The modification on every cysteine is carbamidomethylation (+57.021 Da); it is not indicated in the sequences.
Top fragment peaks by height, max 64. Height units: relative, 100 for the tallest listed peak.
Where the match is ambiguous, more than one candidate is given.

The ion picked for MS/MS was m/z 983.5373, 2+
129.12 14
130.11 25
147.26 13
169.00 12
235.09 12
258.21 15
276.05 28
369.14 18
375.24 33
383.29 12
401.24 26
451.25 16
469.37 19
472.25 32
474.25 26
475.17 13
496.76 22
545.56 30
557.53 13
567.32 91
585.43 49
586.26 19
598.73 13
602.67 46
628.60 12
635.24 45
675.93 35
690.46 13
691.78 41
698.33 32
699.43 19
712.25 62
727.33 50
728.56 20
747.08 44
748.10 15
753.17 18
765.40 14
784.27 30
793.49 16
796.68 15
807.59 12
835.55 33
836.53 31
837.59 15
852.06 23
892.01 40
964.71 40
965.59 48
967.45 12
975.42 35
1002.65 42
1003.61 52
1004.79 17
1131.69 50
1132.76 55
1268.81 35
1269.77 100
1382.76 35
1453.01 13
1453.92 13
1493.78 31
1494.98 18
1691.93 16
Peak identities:
147.26 → y1 +K
276.05 → y2 +E
375.24 → y3 +V
474.25 → y4 +V
545.56 → y5 +A
1002.65 → y10
1131.69 → y11 +E
1268.81 → y12 +H
635.24 → y12^2+
691.78 → y13^2+ +I
1453.01 → y14 +A
727.33 → y14^2+
401.24 → b4
585.43 → b6 +LA
698.33 → b7 +I
835.55 → b8 +H
964.71 → b9 +E
1132.76 → b11 +PA
602.67 → b12^2+ +A
675.93 → b13^2+ +F
747.08 → b15^2+ +AA
796.68 → b16^2+ +V
129.12 → y1-18
130.11 → y1-17
258.21 → y2-18
383.29 → b4-18
807.59 → a8
557.53 → a6 or y11-18^2+
975.42 → p-17^2+
586.26 → b6 isotope
1453.92 → y14 isotope
Top hit: ALSELAIHEPAAFAAVVEK [99%]
Mods: none
Molecular formula: C90H144N22O27
Theoretical neutral mass: 1965.0571 Da
Precursor mass error: +1.5 ppm
Matched intensity: 51%
Cleavages seen: 14 of 18
Protein's organism: Methylorubrum extorquens

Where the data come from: Material from Methylorubrum extorquens PA1 was analysed. Sample details: strain: PA1; material: bacterial cells. For digestion, trypsin was used. Instrument: Orbitrap Fusion, HCD. Expect fragment mass errors of up to 0.5 m/z.